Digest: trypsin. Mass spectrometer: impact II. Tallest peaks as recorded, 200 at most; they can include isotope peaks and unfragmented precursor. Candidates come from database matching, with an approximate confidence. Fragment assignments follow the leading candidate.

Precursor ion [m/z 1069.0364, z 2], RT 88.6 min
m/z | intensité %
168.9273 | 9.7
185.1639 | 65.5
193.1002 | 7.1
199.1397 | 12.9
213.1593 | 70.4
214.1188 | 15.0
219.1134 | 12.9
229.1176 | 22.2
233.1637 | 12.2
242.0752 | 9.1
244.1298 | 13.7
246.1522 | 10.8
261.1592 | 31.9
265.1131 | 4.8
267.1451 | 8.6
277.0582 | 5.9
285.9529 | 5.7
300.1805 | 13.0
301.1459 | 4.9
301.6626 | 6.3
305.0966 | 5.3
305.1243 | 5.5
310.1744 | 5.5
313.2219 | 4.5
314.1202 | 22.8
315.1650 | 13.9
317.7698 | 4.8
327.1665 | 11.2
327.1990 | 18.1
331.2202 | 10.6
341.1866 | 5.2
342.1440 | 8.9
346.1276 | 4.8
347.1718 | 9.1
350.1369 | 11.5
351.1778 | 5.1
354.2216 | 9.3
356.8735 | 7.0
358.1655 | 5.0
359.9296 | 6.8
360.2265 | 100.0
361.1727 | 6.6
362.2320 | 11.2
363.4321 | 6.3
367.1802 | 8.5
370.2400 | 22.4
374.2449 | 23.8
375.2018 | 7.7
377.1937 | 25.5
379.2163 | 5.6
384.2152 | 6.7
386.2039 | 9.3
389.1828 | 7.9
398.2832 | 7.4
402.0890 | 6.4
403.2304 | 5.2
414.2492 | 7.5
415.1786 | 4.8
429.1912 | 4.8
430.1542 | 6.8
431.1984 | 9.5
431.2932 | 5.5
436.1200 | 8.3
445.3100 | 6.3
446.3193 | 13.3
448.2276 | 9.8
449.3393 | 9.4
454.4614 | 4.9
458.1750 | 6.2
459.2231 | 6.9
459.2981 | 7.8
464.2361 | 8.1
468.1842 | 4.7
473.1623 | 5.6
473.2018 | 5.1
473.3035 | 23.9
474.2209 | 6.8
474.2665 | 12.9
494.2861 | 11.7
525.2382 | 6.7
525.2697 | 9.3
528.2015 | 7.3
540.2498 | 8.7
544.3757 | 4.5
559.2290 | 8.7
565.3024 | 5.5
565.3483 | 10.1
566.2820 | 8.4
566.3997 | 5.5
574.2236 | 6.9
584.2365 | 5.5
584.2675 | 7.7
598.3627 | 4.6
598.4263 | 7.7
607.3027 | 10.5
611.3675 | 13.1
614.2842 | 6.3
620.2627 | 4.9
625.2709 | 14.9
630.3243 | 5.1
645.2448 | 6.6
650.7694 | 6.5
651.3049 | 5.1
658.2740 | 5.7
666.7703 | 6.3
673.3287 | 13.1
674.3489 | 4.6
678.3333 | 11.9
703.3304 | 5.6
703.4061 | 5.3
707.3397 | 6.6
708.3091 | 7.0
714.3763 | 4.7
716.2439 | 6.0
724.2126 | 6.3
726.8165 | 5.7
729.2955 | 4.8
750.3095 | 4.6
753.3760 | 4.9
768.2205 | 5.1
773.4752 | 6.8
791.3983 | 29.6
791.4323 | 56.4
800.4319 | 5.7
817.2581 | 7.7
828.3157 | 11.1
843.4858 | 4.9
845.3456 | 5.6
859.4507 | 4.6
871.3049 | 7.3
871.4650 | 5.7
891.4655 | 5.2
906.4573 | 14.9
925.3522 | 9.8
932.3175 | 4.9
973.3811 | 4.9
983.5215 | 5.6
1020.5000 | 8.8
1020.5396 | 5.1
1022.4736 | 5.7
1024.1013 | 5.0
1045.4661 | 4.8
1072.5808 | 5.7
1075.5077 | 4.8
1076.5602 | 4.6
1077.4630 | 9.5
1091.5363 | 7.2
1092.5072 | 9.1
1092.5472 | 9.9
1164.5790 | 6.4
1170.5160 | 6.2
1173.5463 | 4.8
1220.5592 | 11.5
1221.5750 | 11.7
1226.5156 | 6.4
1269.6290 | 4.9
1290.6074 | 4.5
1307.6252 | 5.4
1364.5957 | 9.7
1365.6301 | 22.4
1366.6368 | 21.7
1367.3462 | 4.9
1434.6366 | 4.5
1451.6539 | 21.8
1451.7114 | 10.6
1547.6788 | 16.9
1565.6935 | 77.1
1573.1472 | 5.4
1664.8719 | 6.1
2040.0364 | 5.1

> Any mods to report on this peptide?
Negative.

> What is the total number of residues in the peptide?
Length: 20 residues.

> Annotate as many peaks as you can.
185.1639 [a2]; 213.1593 [b2]; 246.1522 [y2]; 327.1990 [internal LVN]; 360.2265 [b3]; 374.2449 [internal IFL]; 377.1937 [y3]; 430.1542 [internal EAND]; 473.3035 [b4]; 474.2665 [internal FLVN]; 607.3027 [y5]; 678.3333 [y6]; 791.4323 [y7]; 906.4573 [y8]; 1020.5000 [y9]; 1091.5363 [y10]; 1092.5472 [y10 M+1]; 1220.5592 [y11]; 1307.6252 [y12]; 1364.5957 [y13]; 1434.6366 [y14-17]; 1451.6539 [y14]; 1547.6788 [y15-18]; 1565.6935 [y15]

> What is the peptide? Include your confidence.
1. VIFLVNSGSEANDLAMVMAR	99%